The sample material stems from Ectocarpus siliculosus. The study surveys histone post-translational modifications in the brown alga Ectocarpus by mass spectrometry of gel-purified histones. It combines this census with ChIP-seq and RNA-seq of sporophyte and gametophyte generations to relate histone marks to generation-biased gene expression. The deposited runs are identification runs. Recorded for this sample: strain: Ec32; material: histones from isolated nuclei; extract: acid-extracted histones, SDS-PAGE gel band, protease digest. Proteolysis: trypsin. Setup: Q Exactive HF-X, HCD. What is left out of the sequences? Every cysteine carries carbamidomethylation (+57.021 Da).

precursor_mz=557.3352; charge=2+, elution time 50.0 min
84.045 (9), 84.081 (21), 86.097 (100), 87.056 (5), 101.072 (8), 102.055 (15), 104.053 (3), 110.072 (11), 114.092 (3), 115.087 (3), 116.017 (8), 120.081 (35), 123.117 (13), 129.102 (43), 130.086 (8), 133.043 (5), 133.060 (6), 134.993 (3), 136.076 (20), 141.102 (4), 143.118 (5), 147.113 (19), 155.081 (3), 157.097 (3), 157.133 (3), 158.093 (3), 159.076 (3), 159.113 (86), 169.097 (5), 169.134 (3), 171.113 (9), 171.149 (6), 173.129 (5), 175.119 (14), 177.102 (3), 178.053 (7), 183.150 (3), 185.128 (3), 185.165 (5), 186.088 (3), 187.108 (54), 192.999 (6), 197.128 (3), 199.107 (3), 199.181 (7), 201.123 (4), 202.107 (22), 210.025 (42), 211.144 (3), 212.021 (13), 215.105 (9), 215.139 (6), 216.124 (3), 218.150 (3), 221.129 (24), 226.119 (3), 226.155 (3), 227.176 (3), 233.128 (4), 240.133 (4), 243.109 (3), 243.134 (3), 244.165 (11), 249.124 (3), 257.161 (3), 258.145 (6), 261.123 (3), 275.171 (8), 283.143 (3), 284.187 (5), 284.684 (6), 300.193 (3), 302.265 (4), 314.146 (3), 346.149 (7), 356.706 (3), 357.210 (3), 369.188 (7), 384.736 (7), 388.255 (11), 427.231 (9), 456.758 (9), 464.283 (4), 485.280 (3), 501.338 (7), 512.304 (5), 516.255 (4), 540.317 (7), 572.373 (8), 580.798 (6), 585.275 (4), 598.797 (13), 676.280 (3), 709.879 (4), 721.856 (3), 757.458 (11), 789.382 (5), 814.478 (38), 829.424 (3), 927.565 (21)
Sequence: SVLGGQALLQK
Match confidence: 0.99
Modifications: none
Formula: C49H88N14O15
Calculated mass: 1112.6554 Da
Intensity explained: 48%
Bonds covered: 8 of 10
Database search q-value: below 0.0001
Protein match: V-type proton ATPase subunit a (Esi_0002_0045, D7FPY6)
Protein positions: 188-198
Precursor neutral mass: 1112.656 Da
Order not shown by the fragments: S1-V2, G5-Q6
Fragment matches:
84.045	immonium Q-NH3
84.081	immonium K-NH3
86.097	immonium L/I
101.072	immonium Q
129.102	y1-H2O
130.086	y1-NH3
147.113	y1
159.113	a2
169.097	b2-H2O
187.108	b2
243.109	internal GGQ
257.161	y2-H2O
258.145	y2-NH3
275.171	y2
300.193	b3
314.146	internal GGQA
357.210	b4
388.255	y3
464.283	y9(2+)
501.338	y4
572.373	y5
757.458	y7
814.478	y8
927.565	y9